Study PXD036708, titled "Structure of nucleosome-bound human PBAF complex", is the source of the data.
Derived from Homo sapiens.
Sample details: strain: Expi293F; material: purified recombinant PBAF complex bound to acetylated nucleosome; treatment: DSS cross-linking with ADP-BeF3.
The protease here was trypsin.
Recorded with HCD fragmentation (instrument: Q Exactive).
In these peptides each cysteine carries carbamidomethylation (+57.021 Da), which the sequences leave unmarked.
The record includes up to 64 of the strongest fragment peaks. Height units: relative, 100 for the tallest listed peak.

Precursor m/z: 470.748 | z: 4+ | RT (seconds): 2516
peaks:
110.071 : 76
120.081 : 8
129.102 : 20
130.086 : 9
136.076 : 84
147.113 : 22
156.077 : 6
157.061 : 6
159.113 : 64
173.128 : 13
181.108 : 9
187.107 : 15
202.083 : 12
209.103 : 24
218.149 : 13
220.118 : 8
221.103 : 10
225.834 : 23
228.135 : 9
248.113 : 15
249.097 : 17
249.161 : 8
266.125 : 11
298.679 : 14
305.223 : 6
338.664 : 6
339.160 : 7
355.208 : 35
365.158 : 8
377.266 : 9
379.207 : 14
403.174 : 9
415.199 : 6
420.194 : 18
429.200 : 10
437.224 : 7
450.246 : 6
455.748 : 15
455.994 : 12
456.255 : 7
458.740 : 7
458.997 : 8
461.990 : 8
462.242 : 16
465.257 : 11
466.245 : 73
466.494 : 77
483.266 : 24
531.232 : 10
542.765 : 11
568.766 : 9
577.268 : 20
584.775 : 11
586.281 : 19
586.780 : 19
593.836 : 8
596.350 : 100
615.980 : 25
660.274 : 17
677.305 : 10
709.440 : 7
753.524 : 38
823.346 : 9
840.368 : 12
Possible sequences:
  (+43.01)-QKHQEYLNSILQHAK, leaning
  QK(+43.01)HQEYLNSILQHAK, doubtful
Localization is not certain.
Measured neutral mass: 1878.963 Da
Annotation under the best match:
110.071,imm H
129.102,y1-H2O+
130.086,y1-NH3+
136.076,imm Y
147.113,y1+
181.108,int. HA-CO
202.083,int. NS
209.103,int. HA
218.149,y2+
228.135,int. LN
266.125,int. HQ
298.679,y5++
338.664,b5-H2O++
339.160,b5-NH3++
355.208,y3+
379.207,int. LQH
420.194,b3-NH3+
429.200,b6++
437.224,b3+
450.246,int. LQHA
465.257,y4-H2O+
466.245,parent-H2O++++
466.494,parent-NH3++++
483.266,y4+
542.765,b8++
577.268,b9-H2O++
586.281,b9++
586.780,b9++ isotope
593.836,y10++
596.350,y5+
677.305,b5-NH3+
709.440,y6+
840.368,b6-NH3+